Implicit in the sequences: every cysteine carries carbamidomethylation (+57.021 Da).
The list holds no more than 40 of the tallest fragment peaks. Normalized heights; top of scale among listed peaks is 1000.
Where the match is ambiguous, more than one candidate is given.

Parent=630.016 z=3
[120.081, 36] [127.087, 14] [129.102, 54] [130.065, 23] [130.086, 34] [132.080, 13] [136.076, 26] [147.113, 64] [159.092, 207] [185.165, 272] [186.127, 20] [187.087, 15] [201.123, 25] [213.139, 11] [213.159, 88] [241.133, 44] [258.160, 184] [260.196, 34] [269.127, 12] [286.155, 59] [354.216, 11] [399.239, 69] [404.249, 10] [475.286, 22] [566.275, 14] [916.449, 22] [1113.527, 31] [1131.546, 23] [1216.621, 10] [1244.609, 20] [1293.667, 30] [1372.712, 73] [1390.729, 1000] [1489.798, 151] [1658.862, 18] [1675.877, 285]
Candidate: LVWVPSERLGFEAGSLK 0.99
Molecular formula: C88H138N22O24
Calculated monoisotopic mass: 1887.0254 Da
Protein match: Myosin-9 isoform X1 (myh9b, A0AC58J082)
Position in protein: 29-45
Stretches of unproven order: L1-V2, S6-E12, G14-S15
What each peak is: 120.081 [F immonium] | 129.102 [y(1)-H2O] | 130.086 [y(1)-NH3] | 147.113 [y(1)] | 159.092 [W immonium] | 185.165 [a(2)] | 201.123 [int SL] | 213.159 [b(2)] | 258.160 [int VW-CO] | 260.196 [y(2)] | 286.155 [int VW] | 399.239 [b(3)] | 404.249 [y(4)] | 475.286 [y(5)] | 1293.667 [y(12)] | 1372.712 [y(13)-H2O] | 1390.729 [y(13)] | 1489.798 [y(14)] | 1658.862 [y(15)-NH3] | 1675.877 [y(15)]

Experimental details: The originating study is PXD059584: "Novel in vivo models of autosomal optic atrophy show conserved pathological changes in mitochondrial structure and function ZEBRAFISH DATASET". Sample species: Danio rerio. Sample conditions: material: larval heads. Peptides were produced with trypsin as the protease. Instrument | Q Exactive. Note that fragments of known charge are reported as if singly charged.